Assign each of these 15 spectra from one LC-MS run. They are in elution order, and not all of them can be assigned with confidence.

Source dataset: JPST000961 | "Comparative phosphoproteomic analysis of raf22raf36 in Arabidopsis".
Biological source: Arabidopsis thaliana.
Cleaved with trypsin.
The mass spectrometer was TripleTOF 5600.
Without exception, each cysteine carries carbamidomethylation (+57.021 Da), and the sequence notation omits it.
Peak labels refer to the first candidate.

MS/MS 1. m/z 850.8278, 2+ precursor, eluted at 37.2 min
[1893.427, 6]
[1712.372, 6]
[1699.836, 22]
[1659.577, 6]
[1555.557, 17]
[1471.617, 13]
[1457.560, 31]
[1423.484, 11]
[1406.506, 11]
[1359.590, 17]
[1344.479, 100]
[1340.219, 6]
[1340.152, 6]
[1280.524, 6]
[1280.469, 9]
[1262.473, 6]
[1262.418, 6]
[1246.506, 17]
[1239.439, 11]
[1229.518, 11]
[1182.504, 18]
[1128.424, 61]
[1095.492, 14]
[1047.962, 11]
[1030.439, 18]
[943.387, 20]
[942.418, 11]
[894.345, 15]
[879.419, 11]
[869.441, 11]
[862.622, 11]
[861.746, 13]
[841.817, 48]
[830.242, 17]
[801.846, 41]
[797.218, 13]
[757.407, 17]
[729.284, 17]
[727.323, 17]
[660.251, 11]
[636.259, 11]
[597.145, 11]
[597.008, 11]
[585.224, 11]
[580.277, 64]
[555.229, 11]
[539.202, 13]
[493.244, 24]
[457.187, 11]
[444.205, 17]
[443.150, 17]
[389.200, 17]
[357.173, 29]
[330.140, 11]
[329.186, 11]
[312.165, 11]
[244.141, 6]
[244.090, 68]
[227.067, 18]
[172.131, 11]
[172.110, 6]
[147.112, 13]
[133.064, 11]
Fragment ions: 147.112: y1 +K; 493.244: y4 +SQM; 580.277: y5 +S; 894.345: y7 +S(ph)F; 1128.424: y9 +SM(ox); 1344.479: y11 +SE; 1457.560: y12 +L; 729.284: y12++; 244.090: b2 +DQ; 357.173: b3 +L; 444.205: b4 +S; 1423.484: b12; 943.387: y8-H3PO4; 1030.439: y9-H3PO4; 1239.439: y10-H2O; 1246.506: y11-H3PO4; 1359.590: y12-H3PO4; 227.067: b2-NH3; 555.229: b5-H2O; 1406.506: b12-NH3; 329.186: a3; 801.846: parent-H3PO4++; 841.817: parent-H2O++
Candidate sequences: {"DQLSESM(ox)S(ph)FSSQMK": 0.90, "DQLSESM(ox)SFS(ph)SQMK": 0.05}
The site of the modification is ambiguous.
Elemental formula: C65H106N17O30PS2
Monoisotopic mass: 1699.6471 Da
Precursor mass error: -3.5 ppm
Measured neutral mass: 1699.641 Da

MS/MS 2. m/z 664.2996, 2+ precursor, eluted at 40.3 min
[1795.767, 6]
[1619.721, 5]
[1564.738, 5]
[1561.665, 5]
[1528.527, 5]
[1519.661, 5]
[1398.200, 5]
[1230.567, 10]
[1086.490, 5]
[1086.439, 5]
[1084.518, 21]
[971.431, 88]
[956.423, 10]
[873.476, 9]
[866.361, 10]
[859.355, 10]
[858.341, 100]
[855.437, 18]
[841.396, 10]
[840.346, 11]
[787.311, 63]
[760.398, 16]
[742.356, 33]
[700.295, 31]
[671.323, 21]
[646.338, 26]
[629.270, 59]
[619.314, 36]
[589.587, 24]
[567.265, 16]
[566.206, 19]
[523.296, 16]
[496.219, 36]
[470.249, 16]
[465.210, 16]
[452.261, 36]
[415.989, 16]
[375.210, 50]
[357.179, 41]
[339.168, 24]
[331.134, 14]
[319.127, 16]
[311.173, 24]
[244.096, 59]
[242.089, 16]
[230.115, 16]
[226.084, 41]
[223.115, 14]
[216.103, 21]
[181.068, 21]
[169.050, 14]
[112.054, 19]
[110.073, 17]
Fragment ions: 375.210: y3 +PMK; 787.311: y7; 858.341: y8 +A; 971.431: y9 +I; 1084.518: y10 +I; 244.096: b2 +EN; 357.179: b3 +I; 840.346: y8-H2O; 226.084: b2-H2O; 339.168: b3-H2O; 452.261: b4-H2O; 523.296: b5-H2O; 855.437: b9-H3PO4; 216.103: a2; 230.115: int. ASA
Candidate sequences: {"ENIIASASS(ph)PMK": 0.55, "ENIIASAS(ph)SPMK": 0.25, "ENIIAS(ph)ASSPMK": 0.05}
The site of the modification is ambiguous.
Measured neutral mass: 1326.585 Da

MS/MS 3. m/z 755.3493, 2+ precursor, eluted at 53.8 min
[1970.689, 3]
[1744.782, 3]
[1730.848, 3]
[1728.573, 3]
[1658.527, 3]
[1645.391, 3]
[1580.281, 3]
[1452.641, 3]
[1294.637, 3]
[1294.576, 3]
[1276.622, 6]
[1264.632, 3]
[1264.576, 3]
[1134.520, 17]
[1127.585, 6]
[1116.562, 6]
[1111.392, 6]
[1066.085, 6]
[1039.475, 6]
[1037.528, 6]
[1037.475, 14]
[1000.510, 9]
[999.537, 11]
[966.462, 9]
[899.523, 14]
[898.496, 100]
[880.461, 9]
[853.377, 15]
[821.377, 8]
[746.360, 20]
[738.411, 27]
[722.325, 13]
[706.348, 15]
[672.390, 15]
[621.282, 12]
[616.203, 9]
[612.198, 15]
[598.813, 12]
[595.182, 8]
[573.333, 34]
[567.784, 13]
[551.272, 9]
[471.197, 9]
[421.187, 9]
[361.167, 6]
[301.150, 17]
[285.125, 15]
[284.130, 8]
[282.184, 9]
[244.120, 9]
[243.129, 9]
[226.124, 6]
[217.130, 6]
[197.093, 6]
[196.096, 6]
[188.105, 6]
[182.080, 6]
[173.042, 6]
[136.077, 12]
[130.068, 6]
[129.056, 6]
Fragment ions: 573.333: y5; 672.390: y6 +V; 898.496: y8 +PE; 999.537: y9 +T; 1127.585: y10 +Q; 1294.576: y11 +S(ph); 612.198: b5; 598.813: y11-H3PO4++; 188.105: a2; 706.348: parent-H3PO4++
Candidate sequences: {"NTS(ph)QTPEVGELVR": 0.70, "NT(ph)SQTPEVGELVR": 0.20}
The site of the modification is ambiguous.
Measured neutral mass: 1508.684 Da

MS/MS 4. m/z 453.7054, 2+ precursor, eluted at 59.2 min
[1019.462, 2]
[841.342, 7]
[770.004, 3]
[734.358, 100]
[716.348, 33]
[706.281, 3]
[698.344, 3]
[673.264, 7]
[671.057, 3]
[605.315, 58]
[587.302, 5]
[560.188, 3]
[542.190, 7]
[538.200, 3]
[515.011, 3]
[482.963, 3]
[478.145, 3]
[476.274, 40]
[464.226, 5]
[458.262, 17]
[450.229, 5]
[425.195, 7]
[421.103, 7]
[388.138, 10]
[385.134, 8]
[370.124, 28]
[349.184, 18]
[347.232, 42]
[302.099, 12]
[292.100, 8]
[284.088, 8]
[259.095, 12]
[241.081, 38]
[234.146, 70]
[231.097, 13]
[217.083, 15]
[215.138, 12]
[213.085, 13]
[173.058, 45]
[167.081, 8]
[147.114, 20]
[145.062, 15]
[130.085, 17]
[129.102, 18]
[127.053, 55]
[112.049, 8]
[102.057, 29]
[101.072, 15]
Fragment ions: 147.114: y1 +K; 234.146: y2 +S; 347.232: y3 +L; 476.274: y4 +E; 605.315: y5 +E; 734.358: y6 +E; 425.195: y7++ +D; 173.058: b2 +GD; 302.099: b3 +E; 560.188: b5 +EE; 673.264: b6 +L; 129.102: y1-H2O; 130.085: y1-NH3; 458.262: y4-H2O; 587.302: y5-H2O; 716.348: y6-H2O; 284.088: b3-H2O; 145.062: a2; 231.097: int. EE-CO; 241.081: int. EE-H2O; 259.095: int. EE; 370.124: int. EEE-H2O; 388.138: int. EEE; 102.057: Imm-E
Candidate sequences: {"GDEEELSK": 0.99}
Elemental formula: C36H59N9O18
Monoisotopic mass: 905.3978 Da
Precursor mass error: -1.7 ppm
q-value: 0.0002
Measured neutral mass: 905.396 Da

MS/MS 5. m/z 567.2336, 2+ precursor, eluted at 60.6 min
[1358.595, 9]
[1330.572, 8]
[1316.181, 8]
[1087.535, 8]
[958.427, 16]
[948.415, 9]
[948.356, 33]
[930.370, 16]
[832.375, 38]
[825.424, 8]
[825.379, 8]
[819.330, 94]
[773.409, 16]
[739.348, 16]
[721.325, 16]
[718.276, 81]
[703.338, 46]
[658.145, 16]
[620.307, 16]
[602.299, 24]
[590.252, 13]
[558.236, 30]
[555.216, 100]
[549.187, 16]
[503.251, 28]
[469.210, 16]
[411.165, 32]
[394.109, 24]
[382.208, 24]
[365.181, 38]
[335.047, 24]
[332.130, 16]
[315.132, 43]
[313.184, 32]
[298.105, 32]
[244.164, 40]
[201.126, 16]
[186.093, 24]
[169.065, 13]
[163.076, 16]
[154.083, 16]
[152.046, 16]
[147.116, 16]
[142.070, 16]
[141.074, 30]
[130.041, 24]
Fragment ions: 147.116: y1 +K; 244.164: y2 +P; 411.165: y3 +S(ph); 555.216: y5 +GS; 718.276: y6 +Y; 819.330: y7 +T; 948.356: y8 +E; 315.132: b3 +ANE; 313.184: y3-H3PO4; 620.307: y6-H3PO4; 930.370: y8-H2O; 298.105: b3-NH3
Candidate sequences: {"ANETYGSS(ph)PK": 0.90}
Elemental formula: C44H69N12O21P
Monoisotopic mass: 1132.4438 Da
Precursor mass error: +7.8 ppm
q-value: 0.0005
Measured neutral mass: 1132.453 Da

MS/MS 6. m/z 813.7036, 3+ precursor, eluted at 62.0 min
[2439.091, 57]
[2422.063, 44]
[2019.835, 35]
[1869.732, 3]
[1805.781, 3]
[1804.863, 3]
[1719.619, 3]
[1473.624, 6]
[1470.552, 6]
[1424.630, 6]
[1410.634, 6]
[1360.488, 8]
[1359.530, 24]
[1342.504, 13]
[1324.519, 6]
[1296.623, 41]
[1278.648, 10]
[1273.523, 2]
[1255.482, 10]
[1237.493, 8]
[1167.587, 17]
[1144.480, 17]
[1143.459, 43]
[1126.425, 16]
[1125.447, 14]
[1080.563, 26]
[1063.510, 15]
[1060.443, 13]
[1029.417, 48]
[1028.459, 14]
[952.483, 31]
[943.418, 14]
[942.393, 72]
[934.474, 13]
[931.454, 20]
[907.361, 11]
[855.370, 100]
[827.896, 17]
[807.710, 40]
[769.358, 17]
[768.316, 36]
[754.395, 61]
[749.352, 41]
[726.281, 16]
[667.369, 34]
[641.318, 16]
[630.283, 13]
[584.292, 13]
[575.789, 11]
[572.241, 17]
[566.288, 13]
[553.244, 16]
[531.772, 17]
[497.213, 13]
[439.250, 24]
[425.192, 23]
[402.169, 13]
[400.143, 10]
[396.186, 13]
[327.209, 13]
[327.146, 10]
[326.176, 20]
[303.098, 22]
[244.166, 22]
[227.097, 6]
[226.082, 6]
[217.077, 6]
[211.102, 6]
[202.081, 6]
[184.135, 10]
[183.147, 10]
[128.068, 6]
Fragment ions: 244.166: y2 +PK; 553.244: y4 +QT(ph); 768.316: y6 +SQ; 855.370: y7 +S; 942.393: y8 +S; 1029.417: y9 +S; 1143.459: y10 +N; 572.241: y10++; 1359.530: y12 +SE; 439.250: b4; 667.369: b6 +ID; 754.395: b7 +S; 952.483: b9 +PT; 1080.563: b10 +Q; 1167.587: b11 +S; 1296.623: b12 +E; 327.209: y3-H3PO4; 931.454: y9-H3PO4; 1125.447: y10-H2O; 1126.425: y10-NH3; 1255.482: y11-NH3; 1342.504: y12-NH3; 1470.552: y13-NH3; 1869.732: y17-H2O; 934.474: b9-H2O; 1063.510: b10-NH3; 183.147: a2; 807.710: parent-H2O+++; 2439.091: parent; 202.081: int. NS
Candidate sequences: {"LPLDIDSPTQSENSSSSQQT(ph)PK": 0.98}
Elemental formula: C97H160N27O44P
Monoisotopic mass: 2438.0850 Da
Precursor mass error: +1.6 ppm
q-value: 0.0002
Measured neutral mass: 2438.089 Da

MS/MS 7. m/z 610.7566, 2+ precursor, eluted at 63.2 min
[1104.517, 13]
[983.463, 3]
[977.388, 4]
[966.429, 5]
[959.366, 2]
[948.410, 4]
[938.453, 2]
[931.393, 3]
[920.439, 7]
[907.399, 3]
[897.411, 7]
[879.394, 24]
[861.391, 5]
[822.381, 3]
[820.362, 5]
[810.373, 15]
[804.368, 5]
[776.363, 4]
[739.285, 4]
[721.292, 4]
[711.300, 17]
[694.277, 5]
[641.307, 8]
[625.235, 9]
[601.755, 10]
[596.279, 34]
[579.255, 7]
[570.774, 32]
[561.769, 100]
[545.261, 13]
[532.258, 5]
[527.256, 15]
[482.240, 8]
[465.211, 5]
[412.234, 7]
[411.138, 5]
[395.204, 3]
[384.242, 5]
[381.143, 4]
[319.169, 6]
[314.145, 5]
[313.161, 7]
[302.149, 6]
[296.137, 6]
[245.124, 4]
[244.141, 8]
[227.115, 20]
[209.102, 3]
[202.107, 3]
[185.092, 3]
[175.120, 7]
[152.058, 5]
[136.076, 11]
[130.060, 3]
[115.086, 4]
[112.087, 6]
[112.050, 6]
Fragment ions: 175.120: y1 +R; 319.169: y3 +GS; 482.240: y4 +Y; 596.279: y5 +N; 711.300: y6 +D; 810.373: y7 +V; 977.388: y8 +S(ph); 244.141: b2 +SR; 411.138: b3 +S(ph); 625.235: b5 +VD; 739.285: b6 +N; 959.366: b8 +YG; 245.124: y2-NH3; 302.149: y3-NH3; 465.211: y4-NH3; 579.255: y5-NH3; 694.277: y6-NH3; 879.394: y8-H3PO4; 227.115: b2-NH3; 313.161: b3-H3PO4; 412.234: b4-H3PO4; 527.256: b5-H3PO4; 641.307: b6-H3PO4; 804.368: b7-H3PO4; 861.391: b8-H3PO4; 948.410: b9-H3PO4; 561.769: parent-H3PO4++; 601.755: parent-H2O++; 112.087: Imm-R-NH3; 136.076: Imm-Y
Candidate sequences: {"SRS(ph)VDNYGSR": 0.99}
Elemental formula: C45H74N17O21P
Monoisotopic mass: 1219.4983 Da
Precursor mass error: +0.3 ppm
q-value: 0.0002
Measured neutral mass: 1219.499 Da

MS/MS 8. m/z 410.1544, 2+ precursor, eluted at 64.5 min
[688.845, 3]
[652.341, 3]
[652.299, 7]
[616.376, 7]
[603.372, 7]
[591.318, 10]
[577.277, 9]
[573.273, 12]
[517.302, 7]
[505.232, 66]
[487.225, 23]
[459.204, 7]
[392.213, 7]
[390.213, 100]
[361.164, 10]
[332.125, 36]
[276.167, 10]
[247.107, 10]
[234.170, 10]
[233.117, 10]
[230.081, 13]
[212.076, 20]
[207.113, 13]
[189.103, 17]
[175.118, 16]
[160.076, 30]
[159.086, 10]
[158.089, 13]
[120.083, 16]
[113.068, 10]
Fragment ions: 175.118: y1 +R; 276.167: y2 +T; 390.213: y4 +GG; 505.232: y5 +D; 652.299: y6 +F; 487.225: y5-H2O; 332.125: b3-H3PO4; 361.164: parent-H3PO4++; 120.083: Imm-F
Candidate sequences: {"S(ph)FDGGTR": 0.99}
Elemental formula: C30H47N10O15P
Monoisotopic mass: 818.2960 Da
Precursor mass error: -2.1 ppm
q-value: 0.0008
Measured neutral mass: 818.294 Da

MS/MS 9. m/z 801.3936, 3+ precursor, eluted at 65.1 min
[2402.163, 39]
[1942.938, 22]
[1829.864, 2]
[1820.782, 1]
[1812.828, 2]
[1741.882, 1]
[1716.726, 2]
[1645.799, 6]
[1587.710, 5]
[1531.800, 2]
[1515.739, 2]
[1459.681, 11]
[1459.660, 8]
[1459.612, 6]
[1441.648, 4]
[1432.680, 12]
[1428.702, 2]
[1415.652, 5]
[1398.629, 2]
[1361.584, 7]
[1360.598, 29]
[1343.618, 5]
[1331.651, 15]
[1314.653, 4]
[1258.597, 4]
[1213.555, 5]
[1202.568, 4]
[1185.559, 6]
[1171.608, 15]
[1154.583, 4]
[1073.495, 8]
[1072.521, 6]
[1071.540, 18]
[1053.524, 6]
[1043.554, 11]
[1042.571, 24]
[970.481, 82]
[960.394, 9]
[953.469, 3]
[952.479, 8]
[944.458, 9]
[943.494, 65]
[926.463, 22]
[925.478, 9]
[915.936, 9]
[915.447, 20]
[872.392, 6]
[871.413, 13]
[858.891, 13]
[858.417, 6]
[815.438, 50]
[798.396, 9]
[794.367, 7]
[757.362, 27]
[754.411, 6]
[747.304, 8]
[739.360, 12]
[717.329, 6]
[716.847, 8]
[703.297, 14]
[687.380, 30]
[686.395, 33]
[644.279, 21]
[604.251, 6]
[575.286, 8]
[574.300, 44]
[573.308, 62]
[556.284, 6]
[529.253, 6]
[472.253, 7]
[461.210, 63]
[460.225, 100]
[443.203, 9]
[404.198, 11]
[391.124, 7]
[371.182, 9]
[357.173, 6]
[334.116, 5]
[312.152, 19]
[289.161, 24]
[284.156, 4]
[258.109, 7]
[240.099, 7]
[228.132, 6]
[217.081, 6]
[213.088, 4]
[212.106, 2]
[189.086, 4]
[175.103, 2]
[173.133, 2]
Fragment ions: 289.161: y2 +NR; 460.225: y4 +GN; 573.308: y5 +L; 686.395: y6 +L; 217.081: b2 +DT; 644.279: b6; 757.362: b7 +I; 871.413: b8 +N; 970.481: b9 +V; 1071.540: b10 +T; 1360.598: b12 +CE; 1459.681: b13 +V; 1587.710: b14 +Q; 443.203: y4-NH3; 556.284: y5-NH3; 925.478: y8-NH3; 312.152: b3-H2O; 739.360: b7-H2O; 952.479: b9-H2O; 1053.524: b10-H2O; 1213.555: b11-H2O; 1441.648: b13-H2O; 189.086: a2; 228.132: int. IN; 258.109: int. QE; 357.173: int. EIN; 391.124: int. TCE
Candidate sequences: {"DTLGQEINVTCEVQQLLGNNR isolated at M+1": 0.90}
Elemental formula: C98H165N31O37S
Monoisotopic mass: 2400.1703 Da
Measured neutral mass: 2401.159 Da (M+1 peak)

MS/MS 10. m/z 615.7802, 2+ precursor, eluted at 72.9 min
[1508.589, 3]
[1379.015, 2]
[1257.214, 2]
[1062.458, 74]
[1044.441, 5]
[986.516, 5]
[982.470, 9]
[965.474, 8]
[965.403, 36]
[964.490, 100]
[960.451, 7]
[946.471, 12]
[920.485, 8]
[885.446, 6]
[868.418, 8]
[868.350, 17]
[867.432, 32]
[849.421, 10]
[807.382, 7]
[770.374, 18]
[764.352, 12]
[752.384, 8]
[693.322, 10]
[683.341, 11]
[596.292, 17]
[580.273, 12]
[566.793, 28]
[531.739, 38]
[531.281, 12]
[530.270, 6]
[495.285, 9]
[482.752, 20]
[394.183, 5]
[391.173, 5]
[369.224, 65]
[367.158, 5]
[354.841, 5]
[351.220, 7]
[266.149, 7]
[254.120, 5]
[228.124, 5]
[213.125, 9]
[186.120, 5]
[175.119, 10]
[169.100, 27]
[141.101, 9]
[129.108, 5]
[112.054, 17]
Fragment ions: 175.119: y1 +R; 369.224: y3 +PP; 391.173: y7++; 868.350: y8 +S; 965.403: y9 +P; 1062.458: y10 +P; 531.739: y10++; 169.100: b2 +AP; 266.149: b3 +P; 683.341: y7-H3PO4; 770.374: y8-H3PO4; 867.432: y9-H3PO4; 964.490: y10-H3PO4; 1044.441: y10-H2O; 482.752: y10-H3PO4++; 531.281: y11-H3PO4++; 764.352: b9-H3PO4; 141.101: a2; 566.793: parent-H3PO4++
Candidate sequences: {"APPPSSTGS(ph)PPR": 0.50, "APPPSST(ph)GSPPR": 0.25, "APPPSS(ph)TGSPPR": 0.20}
The site of the modification is ambiguous.
Measured neutral mass: 1229.546 Da

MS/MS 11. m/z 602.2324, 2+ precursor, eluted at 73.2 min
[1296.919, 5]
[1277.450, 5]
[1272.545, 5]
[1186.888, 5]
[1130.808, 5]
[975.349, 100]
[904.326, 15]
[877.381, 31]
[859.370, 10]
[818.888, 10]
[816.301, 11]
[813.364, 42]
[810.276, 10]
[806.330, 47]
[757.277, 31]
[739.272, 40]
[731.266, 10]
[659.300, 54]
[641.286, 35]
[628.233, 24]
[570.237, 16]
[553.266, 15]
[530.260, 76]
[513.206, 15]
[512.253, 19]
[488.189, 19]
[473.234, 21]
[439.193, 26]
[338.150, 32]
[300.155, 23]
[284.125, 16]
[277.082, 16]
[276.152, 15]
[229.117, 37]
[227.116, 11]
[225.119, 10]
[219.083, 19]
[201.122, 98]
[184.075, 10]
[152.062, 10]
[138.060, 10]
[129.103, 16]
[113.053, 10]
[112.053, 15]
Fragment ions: 276.152: y2 +EK; 628.233: y6; 757.277: y7 +E; 975.349: y9 +AM(ox); 229.117: b2 +DI; 300.155: b3 +A; 129.103: y1-H2O; 473.234: y5-H3PO4; 530.260: y6-H3PO4; 659.300: y7-H3PO4; 739.272: y7-H2O; 806.330: y8-H3PO4; 439.193: y9-H3PO4++; 201.122: a2; 570.237: parent-CH4SO++
Candidate sequences: {"DIAM(ox)EGGS(ph)AEK": 0.99}
Elemental formula: C44H75N12O23PS
Monoisotopic mass: 1202.4526 Da
Precursor mass error: -2.0 ppm
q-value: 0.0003
Measured neutral mass: 1202.450 Da

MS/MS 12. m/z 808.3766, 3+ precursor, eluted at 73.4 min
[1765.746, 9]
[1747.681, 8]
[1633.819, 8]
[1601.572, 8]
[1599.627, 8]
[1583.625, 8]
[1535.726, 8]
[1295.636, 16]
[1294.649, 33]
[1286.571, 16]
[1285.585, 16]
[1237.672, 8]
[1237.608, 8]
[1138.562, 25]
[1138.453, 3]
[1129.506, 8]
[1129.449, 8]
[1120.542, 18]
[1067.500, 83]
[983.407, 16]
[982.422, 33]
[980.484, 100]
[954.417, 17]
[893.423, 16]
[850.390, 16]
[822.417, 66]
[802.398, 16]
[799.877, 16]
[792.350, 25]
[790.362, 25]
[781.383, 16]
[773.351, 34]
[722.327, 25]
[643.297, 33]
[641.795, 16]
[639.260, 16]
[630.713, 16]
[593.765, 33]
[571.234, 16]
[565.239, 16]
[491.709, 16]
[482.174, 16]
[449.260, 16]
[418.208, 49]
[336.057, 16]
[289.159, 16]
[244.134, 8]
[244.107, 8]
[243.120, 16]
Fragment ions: 289.159: y3 +GGR; 418.208: y4 +E; 822.417: y7 +YQI; 980.484: y9 +SA; 1067.500: y10 +S; 1138.562: y11 +A; 1237.608: y12 +V; 1294.649: y13 +G; 982.422: b8; 1129.506: b9 +F; 1285.585: b11 +GV; 1120.542: y11-H2O
Candidate sequences: {"QDFESDFIFGVASSAYQIEGGR": 0.90}
Elemental formula: C108H155N27O37
Monoisotopic mass: 2422.1077 Da
Precursor mass error: +0.1 ppm
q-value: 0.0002
Measured neutral mass: 2422.108 Da

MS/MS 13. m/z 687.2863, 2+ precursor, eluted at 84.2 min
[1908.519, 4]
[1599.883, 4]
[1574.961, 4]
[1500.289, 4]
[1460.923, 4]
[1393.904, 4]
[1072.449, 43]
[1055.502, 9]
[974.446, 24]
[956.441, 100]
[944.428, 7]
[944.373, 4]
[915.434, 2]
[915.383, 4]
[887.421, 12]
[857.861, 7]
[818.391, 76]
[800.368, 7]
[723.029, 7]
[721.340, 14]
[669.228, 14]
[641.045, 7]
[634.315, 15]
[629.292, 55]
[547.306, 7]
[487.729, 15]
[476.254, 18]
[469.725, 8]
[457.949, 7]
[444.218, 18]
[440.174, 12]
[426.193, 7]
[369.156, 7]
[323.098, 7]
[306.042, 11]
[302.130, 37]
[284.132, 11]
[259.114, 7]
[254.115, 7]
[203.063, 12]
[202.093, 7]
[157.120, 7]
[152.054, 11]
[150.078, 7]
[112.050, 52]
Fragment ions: 634.315: y6; 721.340: y7 +S; 818.391: y8 +P; 203.063: b2 +SD; 302.130: b3 +V; 800.368: y8-H2O; 887.421: y9-H3PO4; 444.218: y9-H3PO4++; 974.446: y10-H3PO4; 487.729: y10-H3PO4++
Candidate sequences: {"SDVSS(ph)PSSATAER": 0.98}
Elemental formula: C50H85N16O27P
Monoisotopic mass: 1372.5508 Da
Precursor mass error: +5.3 ppm
Measured neutral mass: 1372.558 Da

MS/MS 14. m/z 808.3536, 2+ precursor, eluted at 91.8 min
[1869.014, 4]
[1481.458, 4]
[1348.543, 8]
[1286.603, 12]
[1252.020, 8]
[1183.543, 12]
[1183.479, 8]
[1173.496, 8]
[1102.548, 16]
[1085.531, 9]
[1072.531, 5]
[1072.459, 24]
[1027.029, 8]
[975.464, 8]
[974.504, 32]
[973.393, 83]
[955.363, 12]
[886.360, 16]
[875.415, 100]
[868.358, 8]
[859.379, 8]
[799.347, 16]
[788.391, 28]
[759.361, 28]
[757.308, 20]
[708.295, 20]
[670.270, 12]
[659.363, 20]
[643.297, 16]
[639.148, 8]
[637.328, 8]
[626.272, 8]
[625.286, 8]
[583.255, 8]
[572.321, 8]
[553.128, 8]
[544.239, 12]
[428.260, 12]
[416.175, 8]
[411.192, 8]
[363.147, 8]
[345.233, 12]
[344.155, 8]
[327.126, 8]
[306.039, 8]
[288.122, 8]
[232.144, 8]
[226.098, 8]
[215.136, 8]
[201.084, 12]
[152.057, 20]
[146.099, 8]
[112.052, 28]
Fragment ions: 232.144: y2 +GR; 583.255: y5 +GT(ph)I; 757.308: y7 +SS; 886.360: y8 +E; 973.393: y9 +S; 1072.459: y10 +V; 708.295: y13++ +SQQ; 201.084: b2 +AE; 288.122: b3 +S; 416.175: b4 +Q; 544.239: b5 +Q; 643.297: b6 +V; 859.379: b8 +SE; 428.260: y4-H3PO4; 572.321: y6-H3PO4; 788.391: y8-H3PO4; 868.358: y8-H2O; 875.415: y9-H3PO4; 955.363: y9-H2O; 974.504: y10-H3PO4; 1102.548: y11-H3PO4; 1183.479: y11-NH3; 625.286: b6-H2O; 626.272: b6-NH3; 1173.496: b12-H3PO4; 1286.603: b13-H3PO4; 759.361: parent-H3PO4++; 799.347: parent-H2O++; 344.155: int. SQQ
Candidate sequences: {"AESQQVSESSGT(ph)IGR": 0.95}
Elemental formula: C60H103N20O30P
Monoisotopic mass: 1614.6887 Da
Precursor mass error: +2.5 ppm
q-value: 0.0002
Measured neutral mass: 1614.693 Da

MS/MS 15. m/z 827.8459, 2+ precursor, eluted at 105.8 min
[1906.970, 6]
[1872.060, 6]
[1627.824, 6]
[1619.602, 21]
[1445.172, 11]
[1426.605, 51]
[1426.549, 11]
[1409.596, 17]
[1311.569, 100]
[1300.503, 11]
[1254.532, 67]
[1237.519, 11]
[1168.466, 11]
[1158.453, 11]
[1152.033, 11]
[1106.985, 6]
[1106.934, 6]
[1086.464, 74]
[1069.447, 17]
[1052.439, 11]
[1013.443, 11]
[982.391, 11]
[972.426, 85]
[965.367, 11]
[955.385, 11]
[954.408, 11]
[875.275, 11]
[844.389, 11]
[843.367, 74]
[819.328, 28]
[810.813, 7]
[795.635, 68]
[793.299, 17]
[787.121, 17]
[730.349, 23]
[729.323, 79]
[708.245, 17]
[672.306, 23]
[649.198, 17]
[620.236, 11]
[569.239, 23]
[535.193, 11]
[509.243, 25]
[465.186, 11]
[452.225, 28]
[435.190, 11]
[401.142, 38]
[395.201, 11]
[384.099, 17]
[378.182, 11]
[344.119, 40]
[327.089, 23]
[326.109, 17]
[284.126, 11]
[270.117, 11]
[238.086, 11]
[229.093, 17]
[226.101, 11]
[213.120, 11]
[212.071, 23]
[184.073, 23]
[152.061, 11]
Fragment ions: 395.201: y3 +GYR; 452.225: y4 +G; 509.243: y5 +G; 672.306: y6 +Y; 729.323: y7 +G; 843.367: y8 +N; 972.426: y9 +E; 1086.464: y10 +N; 1254.532: y12 +PA; 1311.569: y13 +G; 1426.605: y14 +D; 229.093: b2 +NN; 344.119: b3 +D; 401.142: b4 +G; 569.239: b6 +PA; 378.182: y3-NH3; 954.408: y9-H2O; 955.385: y9-NH3; 1069.447: y10-NH3; 1237.519: y12-NH3; 1409.596: y14-NH3; 212.071: b2-NH3; 326.109: b3-H2O; 327.089: b3-NH3; 965.367: b10-H2O; 1300.503: b14-NH3; 819.328: parent-NH3++
Candidate sequences: {"NNDGPANENGYGGGYR": 0.99}
Elemental formula: C67H95N23O27
Monoisotopic mass: 1653.6768 Da
Precursor mass error: +0.3 ppm
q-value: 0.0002
Measured neutral mass: 1653.677 Da